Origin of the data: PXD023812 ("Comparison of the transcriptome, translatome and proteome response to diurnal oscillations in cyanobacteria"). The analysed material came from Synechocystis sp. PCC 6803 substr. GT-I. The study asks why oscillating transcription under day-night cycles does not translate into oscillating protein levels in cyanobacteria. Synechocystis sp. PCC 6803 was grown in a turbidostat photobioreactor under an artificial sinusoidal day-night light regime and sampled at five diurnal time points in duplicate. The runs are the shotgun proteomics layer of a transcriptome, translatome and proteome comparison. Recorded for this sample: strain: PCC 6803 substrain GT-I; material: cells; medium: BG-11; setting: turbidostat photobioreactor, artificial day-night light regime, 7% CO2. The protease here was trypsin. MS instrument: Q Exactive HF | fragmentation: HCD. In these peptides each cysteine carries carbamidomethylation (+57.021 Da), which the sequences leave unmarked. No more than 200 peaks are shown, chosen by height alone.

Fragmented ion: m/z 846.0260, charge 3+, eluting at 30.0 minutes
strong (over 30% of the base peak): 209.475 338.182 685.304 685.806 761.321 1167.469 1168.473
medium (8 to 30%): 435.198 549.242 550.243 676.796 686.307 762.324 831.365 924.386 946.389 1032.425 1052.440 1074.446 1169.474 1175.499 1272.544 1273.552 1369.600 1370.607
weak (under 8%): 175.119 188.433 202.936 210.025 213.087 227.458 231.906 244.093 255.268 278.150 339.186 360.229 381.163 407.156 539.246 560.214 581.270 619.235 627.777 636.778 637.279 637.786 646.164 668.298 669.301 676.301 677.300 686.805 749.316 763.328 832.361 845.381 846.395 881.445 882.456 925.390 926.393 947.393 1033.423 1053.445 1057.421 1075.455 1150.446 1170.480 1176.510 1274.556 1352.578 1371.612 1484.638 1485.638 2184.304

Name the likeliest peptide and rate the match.
1. RYDNPDYQDPPTQDYSQDYR, probability 99%

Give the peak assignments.
y1+ 175.119
internal PD 213.087
internal QD 244.093
y2+ 338.182
y2+ iso1 339.186
b6++ 381.163
internal DYQ 407.156
b3+ 435.198
internal PPTQD 539.246
b4+ 549.242
b4+ iso1 550.243
y4+ 581.270
internal PDYQD 619.235
y10-H2O++ 627.777
y10++ 636.778
y10++ iso1 637.279
y10++ iso2 637.786
y5+ 668.298
y5+ iso1 669.301
y11-H2O++ 676.301
y11-NH3++ 676.796
y11-NH3++ iso1 677.300
y11++ 685.304
y11++ iso1 685.806
y11++ iso2 686.307
y11++ iso3 686.805
b6+ 761.321
b6+ iso1 762.324
b6+ iso2 763.328
y6+ 831.365
b7+ 924.386
b7+ iso1 925.390
b7+ iso2 926.393
y7+ 946.389
y7+ iso1 947.393
b8+ 1052.440
b8+ iso1 1053.445
y8-NH3+ 1057.421
y8+ 1074.446
y8+ iso1 1075.455
b9-NH3+ 1150.446
b9+ 1167.469
b9+ iso1 1168.473
b9+ iso2 1169.474
b9+ iso3 1170.480
y9+ 1175.499
y9+ iso1 1176.510
y10+ 1272.544
y10+ iso1 1273.552
y10+ iso2 1274.556
y11-NH3+ 1352.578
y11+ 1369.600
y11+ iso1 1370.607
y11+ iso2 1371.612
y12+ 1484.638
y12+ iso1 1485.638

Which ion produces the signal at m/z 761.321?
m/z 761.321: b6+, the first 6 residues (RYDNPD), charge 1+.

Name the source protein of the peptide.
Sll0497 protein (sll0497, Q55492), residues 54 to 73.

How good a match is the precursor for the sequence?
Theoretical m/z 846.0264; mass error -0.5 ppm.